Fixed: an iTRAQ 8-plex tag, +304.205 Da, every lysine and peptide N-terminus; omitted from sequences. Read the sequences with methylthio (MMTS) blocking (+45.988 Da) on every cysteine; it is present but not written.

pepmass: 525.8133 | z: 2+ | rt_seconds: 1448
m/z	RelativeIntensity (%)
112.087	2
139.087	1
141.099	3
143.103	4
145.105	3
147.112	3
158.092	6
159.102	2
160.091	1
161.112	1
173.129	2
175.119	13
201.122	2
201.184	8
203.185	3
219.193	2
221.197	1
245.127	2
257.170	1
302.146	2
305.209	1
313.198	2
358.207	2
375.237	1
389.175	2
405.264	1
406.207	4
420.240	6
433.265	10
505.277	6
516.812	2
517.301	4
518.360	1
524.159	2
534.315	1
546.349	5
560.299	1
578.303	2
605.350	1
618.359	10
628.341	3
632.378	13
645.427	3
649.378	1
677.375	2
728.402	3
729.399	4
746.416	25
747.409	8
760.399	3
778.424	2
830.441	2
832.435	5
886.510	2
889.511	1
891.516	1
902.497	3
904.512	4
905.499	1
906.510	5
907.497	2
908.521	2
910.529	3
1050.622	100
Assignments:
  112.087 R-NH3 immonium
  158.092 y1-NH3
  175.119 y1
  245.127 y2-NH3
  302.146 y3-NH3
  389.175 y4-NH3
  406.207 y4
  433.265 b1
  505.277 y5
  516.812 precursor-H2O++
  517.301 precursor-NH3++
  518.360 a2
  546.349 b2
  618.359 y6
  645.427 b3
  1050.622 precursor
Sequences that fit:
  QIVSGSR (fair)
  QLVSGSR (speculative)

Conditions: Organism(s): Homo sapiens. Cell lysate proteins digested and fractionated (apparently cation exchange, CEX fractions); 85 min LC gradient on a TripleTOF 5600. enzyme=trypsin. Tandem mass spectra were obtained on TripleTOF 5600.